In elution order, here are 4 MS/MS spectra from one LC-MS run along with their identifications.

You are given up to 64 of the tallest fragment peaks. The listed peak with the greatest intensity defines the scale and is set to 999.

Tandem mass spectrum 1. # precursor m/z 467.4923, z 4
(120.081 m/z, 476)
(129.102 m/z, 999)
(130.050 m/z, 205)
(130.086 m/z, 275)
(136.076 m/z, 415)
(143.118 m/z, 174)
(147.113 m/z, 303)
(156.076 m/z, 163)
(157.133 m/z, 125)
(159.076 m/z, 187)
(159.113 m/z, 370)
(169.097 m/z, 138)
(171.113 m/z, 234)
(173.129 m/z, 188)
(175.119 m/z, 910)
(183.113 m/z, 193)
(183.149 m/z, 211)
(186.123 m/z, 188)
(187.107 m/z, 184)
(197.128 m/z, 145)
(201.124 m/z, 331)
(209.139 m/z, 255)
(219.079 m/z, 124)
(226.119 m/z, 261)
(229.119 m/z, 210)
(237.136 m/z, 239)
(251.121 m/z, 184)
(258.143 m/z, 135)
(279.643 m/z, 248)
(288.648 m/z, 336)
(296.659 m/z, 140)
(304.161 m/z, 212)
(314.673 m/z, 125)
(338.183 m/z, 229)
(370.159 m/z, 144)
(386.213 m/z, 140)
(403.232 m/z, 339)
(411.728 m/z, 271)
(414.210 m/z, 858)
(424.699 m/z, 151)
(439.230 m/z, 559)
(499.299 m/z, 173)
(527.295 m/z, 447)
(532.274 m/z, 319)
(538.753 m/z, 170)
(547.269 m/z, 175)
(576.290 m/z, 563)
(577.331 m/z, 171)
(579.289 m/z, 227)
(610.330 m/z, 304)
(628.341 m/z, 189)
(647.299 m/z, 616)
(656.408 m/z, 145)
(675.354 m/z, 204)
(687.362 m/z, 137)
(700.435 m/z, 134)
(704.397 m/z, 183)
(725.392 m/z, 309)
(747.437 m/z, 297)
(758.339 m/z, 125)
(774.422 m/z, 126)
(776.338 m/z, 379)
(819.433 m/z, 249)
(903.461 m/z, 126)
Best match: KEEIHNNVEVVHTYR (0.99)
Calculated monoisotopic mass: 1865.9384 Da
Protein match: Protein NDRG1 (Ndrg1, Q62433)
Measured neutral mass: 1865.940 Da
Peak identities:
(120.081 m/z, 476) "none"
(129.102 m/z, 999) "none"
(130.050 m/z, 205) "none"
(130.086 m/z, 275) "none"
(136.076 m/z, 415) "Imm-Y"
(143.118 m/z, 174) "none"
(147.113 m/z, 303) "none"
(156.076 m/z, 163) "none"
(157.133 m/z, 125) "none"
(159.076 m/z, 187) "none"
(159.113 m/z, 370) "none"
(169.097 m/z, 138) "none"
(171.113 m/z, 234) "none"
(173.129 m/z, 188) "none"
(175.119 m/z, 910) "y1"
(183.113 m/z, 193) "none"
(183.149 m/z, 211) "none"
(186.123 m/z, 188) "none"
(187.107 m/z, 184) "none"
(197.128 m/z, 145) "none"
(201.124 m/z, 331) "none"
(209.139 m/z, 255) "none"
(219.079 m/z, 124) "none"
(226.119 m/z, 261) "none"
(229.119 m/z, 210) "none"
(237.136 m/z, 239) "none"
(251.121 m/z, 184) "none"
(258.143 m/z, 135) "b2"
(279.643 m/z, 248) "y4-H2O 2+"
(288.648 m/z, 336) "y4 2+"
(296.659 m/z, 140) "none"
(304.161 m/z, 212) "none"
(314.673 m/z, 125) "none"
(338.183 m/z, 229) "y2"
(370.159 m/z, 144) "b3-NH3"
(386.213 m/z, 140) "none"
(403.232 m/z, 339) "none"
(411.728 m/z, 271) "none"
(414.210 m/z, 858) "none"
(424.699 m/z, 151) "b7-NH3 2+"
(439.230 m/z, 559) "y3"
(499.299 m/z, 173) "none"
(527.295 m/z, 447) "none"
(532.274 m/z, 319) "none"
(538.753 m/z, 170) "b9-NH3 2+"
(547.269 m/z, 175) "b9 2+"
(576.290 m/z, 563) "y4"
(577.331 m/z, 171) "none"
(579.289 m/z, 227) "none"
(610.330 m/z, 304) "none"
(628.341 m/z, 189) "none"
(647.299 m/z, 616) "none"
(656.408 m/z, 145) "none"
(675.354 m/z, 204) "y5"
(687.362 m/z, 137) "none"
(700.435 m/z, 134) "none"
(704.397 m/z, 183) "none"
(725.392 m/z, 309) "none"
(747.437 m/z, 297) "none"
(758.339 m/z, 125) "none"
(774.422 m/z, 126) "y6"
(776.338 m/z, 379) "none"
(819.433 m/z, 249) "none"
(903.461 m/z, 126) "y7"

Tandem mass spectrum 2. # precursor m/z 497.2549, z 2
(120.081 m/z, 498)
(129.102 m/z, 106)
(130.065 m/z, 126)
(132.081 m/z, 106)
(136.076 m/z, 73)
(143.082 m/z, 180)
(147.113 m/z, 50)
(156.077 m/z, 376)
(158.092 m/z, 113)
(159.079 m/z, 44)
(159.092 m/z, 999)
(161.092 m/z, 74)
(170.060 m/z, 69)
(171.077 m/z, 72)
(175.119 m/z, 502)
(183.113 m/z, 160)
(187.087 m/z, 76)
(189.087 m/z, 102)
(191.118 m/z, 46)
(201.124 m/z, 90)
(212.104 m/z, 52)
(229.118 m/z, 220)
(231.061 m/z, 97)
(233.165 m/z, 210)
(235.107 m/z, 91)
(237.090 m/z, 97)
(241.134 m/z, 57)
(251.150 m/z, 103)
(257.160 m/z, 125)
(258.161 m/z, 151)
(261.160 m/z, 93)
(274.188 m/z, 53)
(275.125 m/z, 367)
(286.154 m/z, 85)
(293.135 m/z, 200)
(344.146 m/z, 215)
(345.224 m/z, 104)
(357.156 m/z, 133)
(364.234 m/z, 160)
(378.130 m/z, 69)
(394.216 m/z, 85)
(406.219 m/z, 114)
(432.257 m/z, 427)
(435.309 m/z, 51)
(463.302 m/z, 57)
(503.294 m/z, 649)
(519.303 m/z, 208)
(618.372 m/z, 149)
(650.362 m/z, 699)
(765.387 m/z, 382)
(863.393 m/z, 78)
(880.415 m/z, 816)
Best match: LN[+0.9840]DFASAVR (0.99)
Calculated monoisotopic mass: 992.4927 Da
Protein match: Cytochrome c oxidase subunit 5A, mitochondrial (Cox5a, P12787)
Measured neutral mass: 992.495 Da
Peak identities:
(120.081 m/z, 498) "Imm-F"
(129.102 m/z, 106) "none"
(130.065 m/z, 126) "none"
(132.081 m/z, 106) "none"
(136.076 m/z, 73) "none"
(143.082 m/z, 180) "none"
(147.113 m/z, 50) "none"
(156.077 m/z, 376) "none"
(158.092 m/z, 113) "y1-NH3"
(159.079 m/z, 44) "none"
(159.092 m/z, 999) "none"
(161.092 m/z, 74) "none"
(170.060 m/z, 69) "none"
(171.077 m/z, 72) "none"
(175.119 m/z, 502) "y1"
(183.113 m/z, 160) "none"
(187.087 m/z, 76) "none"
(189.087 m/z, 102) "none"
(191.118 m/z, 46) "none"
(201.124 m/z, 90) "a2"
(212.104 m/z, 52) "none"
(229.118 m/z, 220) "b2"
(231.061 m/z, 97) "int. N[+0.9840]D"
(233.165 m/z, 210) "none"
(235.107 m/z, 91) "none"
(237.090 m/z, 97) "none"
(241.134 m/z, 57) "none"
(251.150 m/z, 103) "none"
(257.160 m/z, 125) "y2-NH3"
(258.161 m/z, 151) "none"
(261.160 m/z, 93) "none"
(274.188 m/z, 53) "y2"
(275.125 m/z, 367) "none"
(286.154 m/z, 85) "none"
(293.135 m/z, 200) "none"
(344.146 m/z, 215) "b3"
(345.224 m/z, 104) "y3"
(357.156 m/z, 133) "none"
(364.234 m/z, 160) "none"
(378.130 m/z, 69) "int. N[+0.9840]DF"
(394.216 m/z, 85) "none"
(406.219 m/z, 114) "none"
(432.257 m/z, 427) "y4"
(435.309 m/z, 51) "none"
(463.302 m/z, 57) "none"
(503.294 m/z, 649) "y5"
(519.303 m/z, 208) "none"
(618.372 m/z, 149) "none"
(650.362 m/z, 699) "y6"
(765.387 m/z, 382) "y7"
(863.393 m/z, 78) "y8-NH3"
(880.415 m/z, 816) "y8"

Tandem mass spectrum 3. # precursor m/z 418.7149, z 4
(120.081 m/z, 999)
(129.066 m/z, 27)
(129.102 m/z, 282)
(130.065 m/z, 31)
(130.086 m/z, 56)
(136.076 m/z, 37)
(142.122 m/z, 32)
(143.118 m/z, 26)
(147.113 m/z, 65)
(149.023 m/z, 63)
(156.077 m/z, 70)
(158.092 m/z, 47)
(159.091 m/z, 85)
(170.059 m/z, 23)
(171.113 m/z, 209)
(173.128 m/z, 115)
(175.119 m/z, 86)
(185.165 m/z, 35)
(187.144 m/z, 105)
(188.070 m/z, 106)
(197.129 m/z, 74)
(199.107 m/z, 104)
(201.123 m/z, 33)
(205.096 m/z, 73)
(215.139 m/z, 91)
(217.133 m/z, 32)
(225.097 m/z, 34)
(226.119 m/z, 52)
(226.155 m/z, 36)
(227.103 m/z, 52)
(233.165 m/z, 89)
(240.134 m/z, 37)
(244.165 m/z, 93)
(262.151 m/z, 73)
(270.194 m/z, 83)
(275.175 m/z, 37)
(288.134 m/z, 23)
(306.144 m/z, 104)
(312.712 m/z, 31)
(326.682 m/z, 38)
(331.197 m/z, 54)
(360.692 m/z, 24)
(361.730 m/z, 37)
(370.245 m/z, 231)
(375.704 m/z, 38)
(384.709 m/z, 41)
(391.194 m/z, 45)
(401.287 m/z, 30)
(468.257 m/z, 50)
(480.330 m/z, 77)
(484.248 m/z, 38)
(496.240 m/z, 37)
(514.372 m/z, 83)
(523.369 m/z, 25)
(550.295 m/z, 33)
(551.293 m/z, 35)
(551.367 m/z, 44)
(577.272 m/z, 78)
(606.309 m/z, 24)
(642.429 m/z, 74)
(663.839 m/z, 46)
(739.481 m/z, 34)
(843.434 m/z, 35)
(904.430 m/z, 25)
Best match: FPTPEKEFIDHSPK (0.90)
Calculated monoisotopic mass: 1670.8304 Da
Protein match: NADH dehydrogenase [ubiquinone] 1 beta subcomplex subunit 5, mitochondrial (Ndufb5, Q9CQH3)
Measured neutral mass: 1670.830 Da
Peak identities:
(120.081 m/z, 999) "Imm-F"
(129.066 m/z, 27) "none"
(129.102 m/z, 282) "y1-H2O"
(130.065 m/z, 31) "none"
(130.086 m/z, 56) "y1-NH3"
(136.076 m/z, 37) "none"
(142.122 m/z, 32) "none"
(143.118 m/z, 26) "none"
(147.113 m/z, 65) "y1"
(149.023 m/z, 63) "none"
(156.077 m/z, 70) "none"
(158.092 m/z, 47) "none"
(159.091 m/z, 85) "none"
(170.059 m/z, 23) "none"
(171.113 m/z, 209) "none"
(173.128 m/z, 115) "none"
(175.119 m/z, 86) "none"
(185.165 m/z, 35) "none"
(187.144 m/z, 105) "none"
(188.070 m/z, 106) "none"
(197.129 m/z, 74) "none"
(199.107 m/z, 104) "none"
(201.123 m/z, 33) "none"
(205.096 m/z, 73) "none"
(215.139 m/z, 91) "none"
(217.133 m/z, 32) "a2"
(225.097 m/z, 34) "none"
(226.119 m/z, 52) "y4-NH3 2+"
(226.155 m/z, 36) "y2-H2O"
(227.103 m/z, 52) "none"
(233.165 m/z, 89) "none"
(240.134 m/z, 37) "none"
(244.165 m/z, 93) "y2"
(262.151 m/z, 73) "none"
(270.194 m/z, 83) "none"
(275.175 m/z, 37) "none"
(288.134 m/z, 23) "none"
(306.144 m/z, 104) "none"
(312.712 m/z, 31) "none"
(326.682 m/z, 38) "none"
(331.197 m/z, 54) "y3"
(360.692 m/z, 24) "none"
(361.730 m/z, 37) "none"
(370.245 m/z, 231) "none"
(375.704 m/z, 38) "none"
(384.709 m/z, 41) "none"
(391.194 m/z, 45) "none"
(401.287 m/z, 30) "none"
(468.257 m/z, 50) "y4"
(480.330 m/z, 77) "none"
(484.248 m/z, 38) "none"
(496.240 m/z, 37) "none"
(514.372 m/z, 83) "none"
(523.369 m/z, 25) "none"
(550.295 m/z, 33) "none"
(551.293 m/z, 35) "none"
(551.367 m/z, 44) "none"
(577.272 m/z, 78) "none"
(606.309 m/z, 24) "y10-H2O 2+"
(642.429 m/z, 74) "none"
(663.839 m/z, 46) "y11 2+"
(739.481 m/z, 34) "none"
(843.434 m/z, 35) "y7"
(904.430 m/z, 25) "none"

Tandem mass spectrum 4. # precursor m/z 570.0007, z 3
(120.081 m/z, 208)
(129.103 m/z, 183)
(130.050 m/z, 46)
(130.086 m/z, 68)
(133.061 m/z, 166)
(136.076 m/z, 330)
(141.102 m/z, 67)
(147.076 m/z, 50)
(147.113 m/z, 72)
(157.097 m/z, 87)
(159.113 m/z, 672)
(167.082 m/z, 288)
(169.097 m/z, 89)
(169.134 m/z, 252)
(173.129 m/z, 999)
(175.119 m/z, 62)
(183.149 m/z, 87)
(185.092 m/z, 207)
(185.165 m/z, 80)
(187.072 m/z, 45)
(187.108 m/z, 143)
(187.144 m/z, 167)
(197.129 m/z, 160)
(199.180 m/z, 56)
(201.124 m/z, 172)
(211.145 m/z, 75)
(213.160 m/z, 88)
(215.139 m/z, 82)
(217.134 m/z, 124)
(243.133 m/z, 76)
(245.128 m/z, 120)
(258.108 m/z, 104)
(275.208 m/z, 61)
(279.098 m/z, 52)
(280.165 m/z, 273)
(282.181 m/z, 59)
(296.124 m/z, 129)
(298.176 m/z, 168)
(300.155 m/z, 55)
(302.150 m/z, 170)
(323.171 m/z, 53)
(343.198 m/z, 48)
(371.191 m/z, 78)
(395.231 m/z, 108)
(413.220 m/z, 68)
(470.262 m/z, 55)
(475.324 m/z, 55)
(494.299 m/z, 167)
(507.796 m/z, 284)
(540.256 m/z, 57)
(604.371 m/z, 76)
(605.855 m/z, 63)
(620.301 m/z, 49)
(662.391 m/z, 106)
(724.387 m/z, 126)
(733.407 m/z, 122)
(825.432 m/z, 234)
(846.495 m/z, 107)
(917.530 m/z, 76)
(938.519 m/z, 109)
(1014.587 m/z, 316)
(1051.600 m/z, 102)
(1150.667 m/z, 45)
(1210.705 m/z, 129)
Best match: SLPSLPVPALEESLKK (0.99)
Calculated monoisotopic mass: 1706.9818 Da
Protein match: Peroxisomal carnitine O-octanoyltransferase (Crot, Q9DC50)
Measured neutral mass: 1706.980 Da
Peak identities:
(120.081 m/z, 208) "none"
(129.103 m/z, 183) "y1-H2O"
(130.050 m/z, 46) "none"
(130.086 m/z, 68) "y1-NH3"
(133.061 m/z, 166) "none"
(136.076 m/z, 330) "none"
(141.102 m/z, 67) "none"
(147.076 m/z, 50) "none"
(147.113 m/z, 72) "y1"
(157.097 m/z, 87) "none"
(159.113 m/z, 672) "none"
(167.082 m/z, 288) "none"
(169.097 m/z, 89) "none"
(169.134 m/z, 252) "none"
(173.129 m/z, 999) "a2"
(175.119 m/z, 62) "none"
(183.149 m/z, 87) "none"
(185.092 m/z, 207) "none"
(185.165 m/z, 80) "none"
(187.072 m/z, 45) "none"
(187.108 m/z, 143) "none"
(187.144 m/z, 167) "none"
(197.129 m/z, 160) "none"
(199.180 m/z, 56) "none"
(201.124 m/z, 172) "b2"
(211.145 m/z, 75) "none"
(213.160 m/z, 88) "none"
(215.139 m/z, 82) "none"
(217.134 m/z, 124) "none"
(243.133 m/z, 76) "none"
(245.128 m/z, 120) "none"
(258.108 m/z, 104) "none"
(275.208 m/z, 61) "y2"
(279.098 m/z, 52) "none"
(280.165 m/z, 273) "b3-H2O"
(282.181 m/z, 59) "int. PAL"
(296.124 m/z, 129) "none"
(298.176 m/z, 168) "b3"
(300.155 m/z, 55) "none"
(302.150 m/z, 170) "none"
(323.171 m/z, 53) "none"
(343.198 m/z, 48) "none"
(371.191 m/z, 78) "none"
(395.231 m/z, 108) "int. PSLP"
(413.220 m/z, 68) "none"
(470.262 m/z, 55) "none"
(475.324 m/z, 55) "y4"
(494.299 m/z, 167) "int. PSLPV"
(507.796 m/z, 284) "y9 2+"
(540.256 m/z, 57) "none"
(604.371 m/z, 76) "y5"
(605.855 m/z, 63) "y11 2+"
(620.301 m/z, 49) "none"
(662.391 m/z, 106) "y12 2+"
(724.387 m/z, 126) "none"
(733.407 m/z, 122) "y6"
(825.432 m/z, 234) "none"
(846.495 m/z, 107) "y7"
(917.530 m/z, 76) "y8"
(938.519 m/z, 109) "none"
(1014.587 m/z, 316) "y9"
(1051.600 m/z, 102) "none"
(1150.667 m/z, 45) "none"
(1210.705 m/z, 129) "y11"

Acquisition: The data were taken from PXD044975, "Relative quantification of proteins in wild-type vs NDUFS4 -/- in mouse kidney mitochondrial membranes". Sample species: Mus musculus. The sample: material: kidney mitochondrial membranes; genotype: wild type; health: healthy; time: age 4-5 weeks. The digestion used trypsin. Fragment spectra were generated by HCD and measured on Q Exactive HF.